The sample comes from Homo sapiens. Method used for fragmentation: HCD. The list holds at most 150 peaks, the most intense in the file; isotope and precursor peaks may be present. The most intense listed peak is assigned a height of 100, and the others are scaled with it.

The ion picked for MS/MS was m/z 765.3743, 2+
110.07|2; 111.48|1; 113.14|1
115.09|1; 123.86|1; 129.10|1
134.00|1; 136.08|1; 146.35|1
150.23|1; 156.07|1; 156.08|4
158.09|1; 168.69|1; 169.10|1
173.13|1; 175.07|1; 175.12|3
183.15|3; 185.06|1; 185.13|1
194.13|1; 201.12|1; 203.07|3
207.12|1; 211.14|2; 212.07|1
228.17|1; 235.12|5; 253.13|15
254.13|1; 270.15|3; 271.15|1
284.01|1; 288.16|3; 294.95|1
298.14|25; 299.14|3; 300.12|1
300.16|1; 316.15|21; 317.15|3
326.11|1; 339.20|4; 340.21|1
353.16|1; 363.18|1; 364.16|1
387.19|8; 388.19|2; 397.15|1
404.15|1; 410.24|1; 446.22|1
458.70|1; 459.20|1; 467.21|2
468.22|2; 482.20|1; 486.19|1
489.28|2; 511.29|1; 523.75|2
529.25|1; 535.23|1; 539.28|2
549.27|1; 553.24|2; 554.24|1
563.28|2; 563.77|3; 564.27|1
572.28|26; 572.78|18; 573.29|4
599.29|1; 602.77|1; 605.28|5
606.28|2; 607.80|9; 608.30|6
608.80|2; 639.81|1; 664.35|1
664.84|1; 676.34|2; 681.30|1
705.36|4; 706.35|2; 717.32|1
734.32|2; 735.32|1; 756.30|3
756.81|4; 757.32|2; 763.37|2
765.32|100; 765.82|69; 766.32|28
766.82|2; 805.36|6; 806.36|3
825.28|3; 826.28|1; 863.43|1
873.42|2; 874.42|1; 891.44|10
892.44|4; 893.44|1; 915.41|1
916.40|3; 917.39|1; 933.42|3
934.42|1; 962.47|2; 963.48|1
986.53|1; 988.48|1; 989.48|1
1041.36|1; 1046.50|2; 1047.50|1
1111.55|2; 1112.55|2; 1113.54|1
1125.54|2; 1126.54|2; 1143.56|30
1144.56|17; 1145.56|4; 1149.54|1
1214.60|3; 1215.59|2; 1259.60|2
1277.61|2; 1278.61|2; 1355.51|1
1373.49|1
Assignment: DSLAPLQAEHSQPH [0.99]
Mods: none; Formula: C65H100N20O23; Theoretical neutral mass: 1528.7270 Da; Precursor mass error: +4.6 ppm; Cleavages seen: 10 of 13; Protein: Protein cordon-bleu (COBL, O75128); Neutral mass: 1528.734 Da
Interpreted peaks: 110.07 H immonium, 156.08 y1, 169.10 internal AP, 173.13 internal SL-CO, 175.07 a2, 183.15 internal PL-CO, 185.06 b2-H2O, 185.13 internal LA, 201.12 internal SL, 203.07 b2, 211.14 internal PL, 235.12 y2-H2O, 253.13 y2, 254.13 y2 isotope, 288.16 a3, 298.14 b3-H2O, 299.14 b3-H2O isotope, 316.15 b3, 317.15 b3 isotope, 339.20 internal PLQ, 340.21 internal PLQ isotope, 353.16 internal HSQ, 363.18 y3-H2O, 364.16 y3-NH3, 387.19 b4, 388.19 b4 isotope, 410.24 internal APLQ, 458.70 y8-NH3^2+, 459.20 y8-NH3^2+ isotope, 467.21 y8^2+, 482.20 internal EHSQ, 523.75 y9^2+, 539.28 internal PLQAE, 563.28 y10-H2O^2+, 563.77 y10-NH3^2+, 564.27 y10-NH3^2+ isotope, 572.28 y10^2+, 572.78 y10^2+ isotope, 573.29 y10^2+ 2nd isotope, 599.29 y11-NH3^2+, 605.28 y5, 606.28 y5 isotope, 607.80 y11^2+, 608.30 y11^2+ isotope, 608.80 y11^2+ 2nd isotope, 664.35 y12^2+, 676.34 internal PLQAEH, 734.32 y6, 735.32 y6 isotope, 805.36 y7, 806.36 y7 isotope, 915.41 y8-H2O, 916.40 y8-NH3, 917.39 y8-NH3 isotope, 933.42 y8, 934.42 y8 isotope, 1046.50 y9, 1125.54 y10-H2O, 1126.54 y10-NH3, 1143.56 y10, 1144.56 y10 isotope, 1145.56 y10 2nd isotope, 1214.60 y11, 1259.60 b12-H2O, 1277.61 b12, 1278.61 b12 isotope